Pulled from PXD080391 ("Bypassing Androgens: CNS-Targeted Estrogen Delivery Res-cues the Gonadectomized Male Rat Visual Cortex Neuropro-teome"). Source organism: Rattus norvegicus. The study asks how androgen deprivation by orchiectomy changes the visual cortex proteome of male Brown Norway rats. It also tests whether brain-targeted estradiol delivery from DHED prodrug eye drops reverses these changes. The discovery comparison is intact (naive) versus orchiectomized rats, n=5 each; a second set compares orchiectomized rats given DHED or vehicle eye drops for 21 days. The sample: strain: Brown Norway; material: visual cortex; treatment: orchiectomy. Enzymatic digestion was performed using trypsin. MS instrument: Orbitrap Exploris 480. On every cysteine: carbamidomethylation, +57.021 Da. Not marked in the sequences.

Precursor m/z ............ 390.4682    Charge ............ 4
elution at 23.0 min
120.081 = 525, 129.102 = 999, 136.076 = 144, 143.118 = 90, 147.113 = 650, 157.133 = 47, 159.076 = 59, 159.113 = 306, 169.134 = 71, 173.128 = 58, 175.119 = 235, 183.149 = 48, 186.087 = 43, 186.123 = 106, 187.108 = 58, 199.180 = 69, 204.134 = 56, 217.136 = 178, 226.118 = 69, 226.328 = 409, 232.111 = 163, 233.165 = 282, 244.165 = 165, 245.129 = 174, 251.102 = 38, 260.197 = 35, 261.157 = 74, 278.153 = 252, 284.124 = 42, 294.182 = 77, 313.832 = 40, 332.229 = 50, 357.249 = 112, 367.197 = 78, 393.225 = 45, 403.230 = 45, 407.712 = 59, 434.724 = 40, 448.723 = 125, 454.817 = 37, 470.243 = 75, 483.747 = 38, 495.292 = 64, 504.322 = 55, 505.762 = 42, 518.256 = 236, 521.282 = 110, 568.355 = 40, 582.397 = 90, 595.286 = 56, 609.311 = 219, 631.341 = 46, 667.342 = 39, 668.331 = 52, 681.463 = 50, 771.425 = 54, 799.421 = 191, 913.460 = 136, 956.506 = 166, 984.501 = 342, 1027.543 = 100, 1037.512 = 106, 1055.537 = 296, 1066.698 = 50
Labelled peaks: 147.113 y1, 278.153 y2, 504.322 y4, 799.421 b6, 913.460 b7, 984.501 b8, 1055.537 b9, 129.102 y1-H2O, 448.723 b7-NH3(2+), 483.747 b8-H2O(2+), 771.425 a6, 956.506 a8, 1027.543 a9, 120.081 immonium F
Assignment: FRKETHNAAIIMK, 99%
Calculated mass: 1557.8450 Da; Mass error: -0.8 ppm; Share of listed intensity explained: 45%; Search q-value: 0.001; Precursor neutral mass: 1557.844 Da; Stretches of unproven order: F1-H6
Another precursor seems to contribute: TGTVKVPKPIK, charge 3, m/z 389.92; its peaks: 159.076 b2, 260.197 y2, 357.249 y3, 582.397 y5, 681.463 y6, 1066.698 y10